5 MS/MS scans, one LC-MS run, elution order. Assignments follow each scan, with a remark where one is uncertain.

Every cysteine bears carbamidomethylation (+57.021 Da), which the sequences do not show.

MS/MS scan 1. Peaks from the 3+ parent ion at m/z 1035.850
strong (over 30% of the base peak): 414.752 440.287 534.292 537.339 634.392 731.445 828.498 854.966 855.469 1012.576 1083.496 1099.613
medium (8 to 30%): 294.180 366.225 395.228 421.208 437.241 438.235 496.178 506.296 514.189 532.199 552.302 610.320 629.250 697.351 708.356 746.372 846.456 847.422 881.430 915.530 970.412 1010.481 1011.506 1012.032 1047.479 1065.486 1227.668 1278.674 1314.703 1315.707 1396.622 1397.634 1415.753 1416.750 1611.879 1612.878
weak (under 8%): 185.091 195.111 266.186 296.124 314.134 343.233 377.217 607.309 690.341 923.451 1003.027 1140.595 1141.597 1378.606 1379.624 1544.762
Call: SGSGSSSPPPEIPDTPPVTSQSPSPPPPPPVK with an M+1 precursor
Probability: 0.85
Peak assignments: 343.233 = y3 | 440.287 = y4 | 537.339 = y5 | 634.392 = y6 | 731.445 = y7 | 366.225 = y7^2 | 828.498 = y8 | 414.752 = y8^2 | 915.530 = y9 | 1012.576 = y10 | 1099.613 = y11 | 1227.668 = y12 | 1314.703 = y13 | 1415.753 = y14 | 1611.879 = y16 | 854.966 = y17^2 | 970.412 = b11 | 1083.496 = b12 | 1396.622 = b15 | 846.456 = y17-17^2 | 532.199 = b7-18 | 629.250 = b8-18 | 1065.486 = b12-18 | 1378.606 = b15-18 | 185.091 = internal-SP | 195.111 = internal-PP | 294.180 = internal-PPV | 296.124 = internal-PDT-18 | 314.134 = internal-PDT | 395.228 = internal-TPPV | 421.208 = internal-PPPE | 437.241 = internal-PPEI | 534.292 = internal-PPPEI | 607.309 = internal-PDTPPV | 610.320 = internal-PPVTSQ | 855.469 = y17^2+i | 1315.707 = y13+i | 1397.634 = b15+i | 1416.750 = y14+i | 1612.878 = y16+i

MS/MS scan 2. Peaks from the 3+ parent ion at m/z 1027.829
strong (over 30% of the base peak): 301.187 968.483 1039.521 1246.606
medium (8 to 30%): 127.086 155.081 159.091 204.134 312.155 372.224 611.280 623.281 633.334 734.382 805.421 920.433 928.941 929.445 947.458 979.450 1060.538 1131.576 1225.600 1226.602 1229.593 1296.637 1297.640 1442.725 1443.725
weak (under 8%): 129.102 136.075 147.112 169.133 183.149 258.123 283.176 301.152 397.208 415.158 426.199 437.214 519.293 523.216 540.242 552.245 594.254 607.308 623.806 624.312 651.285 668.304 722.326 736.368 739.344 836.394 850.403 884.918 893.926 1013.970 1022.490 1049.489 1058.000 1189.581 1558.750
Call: GPIENLADHLADPVNN[Deamidated]NAWAYATNFAPGK
Probability: 0.45
Lower-ranked matches: GPIENLADHLADPVN[Deamidated]NNAWAYATNFAPGK 0.35; GPIENLADHLADPVNNN[Deamidated]AWAYATNFAPGK 0.10
The fragments leave the site open.
Peak assignments (best match): 147.112 = y1 | 204.134 = y2 | 301.187 = y3 | 372.224 = y4 | 519.293 = y5 | 633.334 = y6 | 734.382 = y7 | 805.421 = y8 | 968.483 = y9 | 1039.521 = y10 | 1225.600 = y11 | 1296.637 = y12 | 155.081 = b2 | 397.208 = b4 | 947.458 = b9 | 1060.538 = b10 | 1131.576 = b11 | 1246.606 = b12 | 623.806 = b12^2 | 1442.725 = b14 | 836.394 = b16^2 | 928.941 = b18^2 | 129.102 = y1-18 | 283.176 = y3-18 | 1022.490 = y10-17 | 607.308 = b6-17 | 929.445 = b9-18 | 884.918 = b17-17^2 | 920.433 = b18-17^2 | 127.086 = a2 | 258.123 = internal-AW | 312.155 = internal-DPV | 415.158 = internal-NN[Deamidated]NA | 426.199 = internal-DPVN | 437.214 = internal-LADH | 540.242 = internal-PVNN[Deamidated]N | 611.280 = internal-PVNN[Deamidated]NA | 136.075 = imm. Y | 159.091 = imm. W | 624.312 = b12^2+i | 1226.602 = y11+i | 1297.640 = y12+i | 1443.725 = b14+i

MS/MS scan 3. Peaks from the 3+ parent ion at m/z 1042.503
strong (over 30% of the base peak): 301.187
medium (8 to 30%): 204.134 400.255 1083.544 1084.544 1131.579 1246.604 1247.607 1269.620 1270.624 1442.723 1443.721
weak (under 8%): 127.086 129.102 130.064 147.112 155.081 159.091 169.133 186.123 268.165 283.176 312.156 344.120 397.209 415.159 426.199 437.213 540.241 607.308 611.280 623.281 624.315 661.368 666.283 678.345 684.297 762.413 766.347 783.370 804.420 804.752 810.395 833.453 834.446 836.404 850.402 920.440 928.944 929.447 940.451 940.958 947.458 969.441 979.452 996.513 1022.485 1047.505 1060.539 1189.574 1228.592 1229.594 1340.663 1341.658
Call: GPLENLADHLADPVNN[Deamidated]NAWSYATNFVPGK
Probability: 0.50
Lower-ranked matches: GPLENLADHLADPVN[Deamidated]NNAWSYATNFVPGK 0.35; GPLENLADHLADPVNNN[Deamidated]AWSYATNFVPGK 0.05
The fragments leave the site open.
Peak assignments (best match): 147.112 = y1 | 204.134 = y2 | 301.187 = y3 | 400.255 = y4 | 661.368 = y6 | 762.413 = y7 | 833.453 = y8 | 996.513 = y9 | 1083.544 = y10 | 1269.620 = y11 | 1340.663 = y12 | 940.451 = y17^2 | 155.081 = b2 | 268.165 = b3 | 397.209 = b4 | 810.395 = b8 | 947.458 = b9 | 1060.539 = b10 | 1131.579 = b11 | 1246.604 = b12 | 1442.723 = b14 | 836.404 = b16^2 | 928.944 = b18^2 | 129.102 = y1-18 | 186.123 = y2-18 | 283.176 = y3-18 | 607.308 = b6-17 | 678.345 = b7-17 | 929.447 = b9-18 | 1228.592 = b12-18 | 127.086 = a2 | 312.156 = internal-DPV | 344.120 = internal-NN[Deamidated]N | 415.159 = internal-NN[Deamidated]NA | 426.199 = internal-DPVN | 437.213 = internal-LADH | 540.241 = internal-PVNN[Deamidated]N | 611.280 = internal-PVNN[Deamidated]NA | 159.091 = imm. W | 940.958 = y17^2+i | 1084.544 = y10+i | 1229.594 = b12-18+i | 1247.607 = b12+i | 1270.624 = y11+i | 1341.658 = y12+i | 1443.721 = b14+i

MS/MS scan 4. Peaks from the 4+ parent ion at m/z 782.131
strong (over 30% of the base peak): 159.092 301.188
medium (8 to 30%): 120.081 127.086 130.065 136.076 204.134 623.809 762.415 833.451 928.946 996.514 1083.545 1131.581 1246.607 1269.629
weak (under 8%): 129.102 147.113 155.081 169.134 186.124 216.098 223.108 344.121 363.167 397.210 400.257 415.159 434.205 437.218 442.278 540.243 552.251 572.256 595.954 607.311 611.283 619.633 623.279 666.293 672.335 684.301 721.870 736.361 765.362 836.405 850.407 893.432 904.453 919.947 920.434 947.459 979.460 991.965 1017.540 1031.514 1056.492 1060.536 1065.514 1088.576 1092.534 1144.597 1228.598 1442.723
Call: GPLENLADHLADPVNN[Deamidated]NAWSYATNFVPGK
Probability: 0.55
Lower-ranked matches: GPLENLADHLADPVN[Deamidated]NNAWSYATNFVPGK 0.40; GPLENLADHLADPVNNN[Deamidated]AWSYATNFVPGK 0.05
The fragments leave the site open.
Peak assignments (best match): 147.113 = y1 | 204.134 = y2 | 301.188 = y3 | 400.257 = y4 | 762.415 = y7 | 833.451 = y8 | 996.514 = y9 | 1083.545 = y10 | 1269.629 = y11 | 155.081 = b2 | 397.210 = b4 | 947.459 = b9 | 1060.536 = b10 | 1131.581 = b11 | 1246.607 = b12 | 623.809 = b12^2 | 672.335 = b13^2 | 1442.723 = b14 | 721.870 = b14^2 | 836.405 = b16^2 | 893.432 = b17^2 | 928.946 = b18^2 | 129.102 = y1-18 | 186.124 = y2-18 | 607.311 = b6-17 | 1228.598 = b12-18 | 919.947 = b18-18^2 | 920.434 = b18-17^2 | 1056.492 = b20-18^2 | 127.086 = a2 | 216.098 = internal-TN | 344.121 = internal-NN[Deamidated]N | 363.167 = internal-TNF | 415.159 = internal-NN[Deamidated]NA | 434.205 = internal-ATNF | 437.218 = internal-LADH | 540.243 = internal-PVNN[Deamidated]N | 611.283 = internal-PVNN[Deamidated]NA | 120.081 = imm. F | 136.076 = imm. Y | 159.092 = imm. W

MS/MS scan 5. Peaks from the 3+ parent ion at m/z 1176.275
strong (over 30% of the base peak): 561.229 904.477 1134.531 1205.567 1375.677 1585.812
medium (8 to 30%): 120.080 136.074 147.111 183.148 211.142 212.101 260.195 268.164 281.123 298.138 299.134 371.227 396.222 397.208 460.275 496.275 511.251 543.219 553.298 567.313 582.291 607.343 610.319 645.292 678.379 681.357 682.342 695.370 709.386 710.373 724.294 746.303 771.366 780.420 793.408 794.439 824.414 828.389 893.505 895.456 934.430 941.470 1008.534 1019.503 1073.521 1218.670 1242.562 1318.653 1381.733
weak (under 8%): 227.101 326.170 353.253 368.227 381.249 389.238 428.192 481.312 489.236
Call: IAGGPLGEVVDPLYPGGSFDPLGLAEVPEAFAELK with an M+2 precursor
Probability: 0.90
Peak assignments: 147.111 = y1 | 260.195 = y2 | 389.238 = y3 | 460.275 = y4 | 607.343 = y5 | 678.379 = y6 | 904.477 = y8 | 396.222 = b5 | 695.370 = b8 | 794.439 = b9 | 893.505 = b10 | 1008.534 = b11 | 1218.670 = b13 | 1381.733 = b14 | 371.227 = y3-18 | 368.227 = a5 | 212.101 = internal-GGP | 268.164 = internal-GPL | 298.138 = internal-PEA | 299.134 = internal-PGGS | 326.170 = internal-DPL | 381.249 = internal-PLGL | 397.208 = internal-PLGE | 489.236 = internal-DPLY | 496.275 = internal-PLGEV | 561.229 = internal-PGGSFD | 120.080 = imm. F | 136.074 = imm. Y

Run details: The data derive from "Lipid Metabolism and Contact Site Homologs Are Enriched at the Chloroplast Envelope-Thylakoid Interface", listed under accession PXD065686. The sample comes from Lathyrus oleraceus. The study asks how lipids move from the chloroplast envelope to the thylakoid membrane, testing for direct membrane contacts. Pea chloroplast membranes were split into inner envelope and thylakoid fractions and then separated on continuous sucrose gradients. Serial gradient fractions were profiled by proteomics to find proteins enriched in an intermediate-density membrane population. Protease: trypsin. Measured on Orbitrap Eclipse.